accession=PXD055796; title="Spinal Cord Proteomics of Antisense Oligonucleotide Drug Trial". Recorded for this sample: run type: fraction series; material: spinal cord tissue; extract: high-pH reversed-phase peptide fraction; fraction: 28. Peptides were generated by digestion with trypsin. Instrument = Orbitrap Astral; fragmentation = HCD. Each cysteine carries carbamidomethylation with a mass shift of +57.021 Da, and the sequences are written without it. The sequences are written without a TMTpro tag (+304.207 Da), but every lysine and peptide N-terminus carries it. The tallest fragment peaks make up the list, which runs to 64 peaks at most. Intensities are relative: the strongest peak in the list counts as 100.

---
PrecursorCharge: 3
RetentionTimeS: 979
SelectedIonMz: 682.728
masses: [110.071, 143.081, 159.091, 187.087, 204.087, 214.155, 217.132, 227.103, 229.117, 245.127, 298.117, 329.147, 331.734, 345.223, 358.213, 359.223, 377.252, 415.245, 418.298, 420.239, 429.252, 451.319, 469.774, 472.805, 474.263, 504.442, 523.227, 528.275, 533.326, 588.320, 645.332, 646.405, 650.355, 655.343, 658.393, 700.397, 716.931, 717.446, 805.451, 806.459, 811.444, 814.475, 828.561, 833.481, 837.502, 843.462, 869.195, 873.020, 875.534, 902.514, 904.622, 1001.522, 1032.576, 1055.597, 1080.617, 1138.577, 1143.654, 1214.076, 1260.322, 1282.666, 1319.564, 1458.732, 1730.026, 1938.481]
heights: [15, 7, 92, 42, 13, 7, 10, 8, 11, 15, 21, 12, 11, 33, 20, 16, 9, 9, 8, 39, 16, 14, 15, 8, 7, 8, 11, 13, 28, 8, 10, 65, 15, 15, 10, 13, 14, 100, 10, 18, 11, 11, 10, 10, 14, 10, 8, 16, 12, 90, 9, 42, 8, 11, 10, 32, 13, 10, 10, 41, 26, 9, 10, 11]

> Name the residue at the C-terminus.
It is arginine (R).

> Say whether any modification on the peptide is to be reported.
The answer is no.

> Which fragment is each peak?
y3 +GIR (345.22); y4 +E (474.26); y6 +LA (658.39); y7 +F (805.45); y8 +P (902.51); y10 +QI (1143.65); b1 +D (420.24); b2 +L (533.33); b3 +I (646.41); b4 +A (717.45); y5-NH3 (528.28); int. PF-CO (217.13); int. PF (245.13); int. IPF (358.21); int. PFLA (429.25); immonium W (159.09)

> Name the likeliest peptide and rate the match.
* DLIAWQIPFLAEGIR: near certain, 99%

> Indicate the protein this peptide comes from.
Dedicator of cytokinesis protein 1 (DOCK1, Q14185), residues 1566 to 1580.

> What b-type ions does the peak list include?
b1, b2, b3 and b4.